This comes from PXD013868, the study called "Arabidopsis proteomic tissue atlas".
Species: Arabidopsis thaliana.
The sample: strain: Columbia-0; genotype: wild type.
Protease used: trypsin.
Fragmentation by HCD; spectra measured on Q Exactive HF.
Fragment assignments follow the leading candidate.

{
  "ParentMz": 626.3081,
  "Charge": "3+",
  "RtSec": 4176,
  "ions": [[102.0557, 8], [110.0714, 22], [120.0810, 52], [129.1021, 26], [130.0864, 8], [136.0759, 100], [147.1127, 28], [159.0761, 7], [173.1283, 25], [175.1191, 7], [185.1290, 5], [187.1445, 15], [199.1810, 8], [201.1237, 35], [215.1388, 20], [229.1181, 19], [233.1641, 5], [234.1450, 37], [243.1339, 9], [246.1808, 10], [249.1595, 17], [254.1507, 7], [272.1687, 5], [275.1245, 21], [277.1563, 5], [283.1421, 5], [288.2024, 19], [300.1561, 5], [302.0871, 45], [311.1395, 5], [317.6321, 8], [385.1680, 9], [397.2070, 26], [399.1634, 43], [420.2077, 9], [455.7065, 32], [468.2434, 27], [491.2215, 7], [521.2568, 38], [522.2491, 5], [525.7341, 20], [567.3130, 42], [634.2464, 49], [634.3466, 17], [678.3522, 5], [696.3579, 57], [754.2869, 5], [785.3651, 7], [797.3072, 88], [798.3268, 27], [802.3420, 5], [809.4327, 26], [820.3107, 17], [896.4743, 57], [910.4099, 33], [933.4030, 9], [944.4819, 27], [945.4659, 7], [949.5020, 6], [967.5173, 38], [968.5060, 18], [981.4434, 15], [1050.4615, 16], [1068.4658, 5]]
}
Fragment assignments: y1 +K 147.1127 | y2 +S 234.1450 | y3 +Y 397.2070 | y4 +A 468.2434 | y5 +V 567.3130 | y6 +E 696.3579 | y7 +L 809.4327 | y8 +S 896.4743 | y9 +A 967.5173 | b2 +HH 275.1245 | b5 +ETE 634.2464 | b5 2+ 317.6321 | b6 +Y 797.3072 | b6 2+ 399.1634 | b7 +L 910.4099 | b7 2+ 455.7065 | b8 +A 981.4434 | b8 2+ 491.2215 | b9 +S 1068.4658 | y1-H2O 129.1021 | y1-NH3 130.0864 | y6-H2O 678.3522 | y9-H2O 949.5020 | b9-H2O 1050.4615 | b9-H2O 2+ 525.7341 | int AS 159.0761 | int SL-CO 173.1283 | int LA 185.1290 | int SL 201.1237 | int LE-CO 215.1388 | int EV 229.1181 | int LE 243.1339 | int YL-CO 249.1595 | int YL 277.1563 | int EVA 300.1561 | Imm-E 102.0557 | Imm-H 110.0714 | Imm-Y 136.0759
Peptide: HHETEYLASLEVAYSK
Match confidence: 0.99
PTMs: none | Theoretical neutral mass: 1875.9003 Da | Precursor error: +1.2 ppm | Cleavages seen: 12 of 15 | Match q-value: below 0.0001 | Precursor neutral mass: 1875.902 Da